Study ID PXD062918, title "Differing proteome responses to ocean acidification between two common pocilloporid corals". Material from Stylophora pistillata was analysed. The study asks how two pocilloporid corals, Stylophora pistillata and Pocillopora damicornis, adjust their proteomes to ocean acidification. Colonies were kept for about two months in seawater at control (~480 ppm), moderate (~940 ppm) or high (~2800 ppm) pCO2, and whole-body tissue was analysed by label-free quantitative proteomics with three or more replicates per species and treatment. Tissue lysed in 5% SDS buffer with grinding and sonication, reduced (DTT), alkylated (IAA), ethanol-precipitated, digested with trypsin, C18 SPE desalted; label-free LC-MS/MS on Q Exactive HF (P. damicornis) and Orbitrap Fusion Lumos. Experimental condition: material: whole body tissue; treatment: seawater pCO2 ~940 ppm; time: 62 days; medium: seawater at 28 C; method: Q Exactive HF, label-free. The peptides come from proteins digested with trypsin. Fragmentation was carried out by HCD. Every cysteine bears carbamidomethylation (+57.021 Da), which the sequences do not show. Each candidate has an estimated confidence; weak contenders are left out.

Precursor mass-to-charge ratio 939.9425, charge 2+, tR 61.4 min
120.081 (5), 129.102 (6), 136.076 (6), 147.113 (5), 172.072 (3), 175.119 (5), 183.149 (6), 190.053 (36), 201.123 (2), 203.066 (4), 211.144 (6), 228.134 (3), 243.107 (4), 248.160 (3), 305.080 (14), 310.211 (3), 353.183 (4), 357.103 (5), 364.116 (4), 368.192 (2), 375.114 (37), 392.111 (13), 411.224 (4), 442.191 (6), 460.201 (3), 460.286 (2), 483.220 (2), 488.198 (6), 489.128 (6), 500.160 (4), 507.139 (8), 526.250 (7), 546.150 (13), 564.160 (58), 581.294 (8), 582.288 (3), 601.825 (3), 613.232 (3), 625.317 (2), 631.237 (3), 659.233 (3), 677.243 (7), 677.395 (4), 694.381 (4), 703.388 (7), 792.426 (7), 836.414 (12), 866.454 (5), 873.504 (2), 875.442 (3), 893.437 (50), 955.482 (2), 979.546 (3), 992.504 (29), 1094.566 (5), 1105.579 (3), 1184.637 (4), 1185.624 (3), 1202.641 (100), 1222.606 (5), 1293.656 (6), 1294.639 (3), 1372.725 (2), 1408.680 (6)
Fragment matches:
147.113: y1
248.160: y2
411.224: y3
526.250: y4
625.317: y5
836.414: y7
893.437: y8
992.504: y9
1105.579: y10
1202.641: y11
601.825: y11++
190.053: b1
305.080: b2
392.111: b3
507.139: b4
564.160: b5
677.243: b6
129.102: y1-H2O
1184.637: y11-H2O
1185.624: y11-NH3
489.128: b4-H2O
500.160: b5-CH4SO
546.150: b5-H2O
659.233: b6-H2O
364.116: a3
183.149: int. LP-CO
203.066: int. DS
211.144: int. LP
310.211: int. PIV
368.192: int. VGPN
375.114: int. DSDG
136.076: imm. Y
Top hit: (+42.01)-M(+15.99)DSDGLPIVGPNVDYTK 0.99
Chemical formula: C81H127N19O30S
Calculated monoisotopic mass: 1877.8717 Da
Precursor error: -0.7 ppm
Intensity explained: 78%
Backbone bonds with an ion: 15 of 16
Taxon: Stylophora pistillata
Precursor neutral mass: 1877.870 Da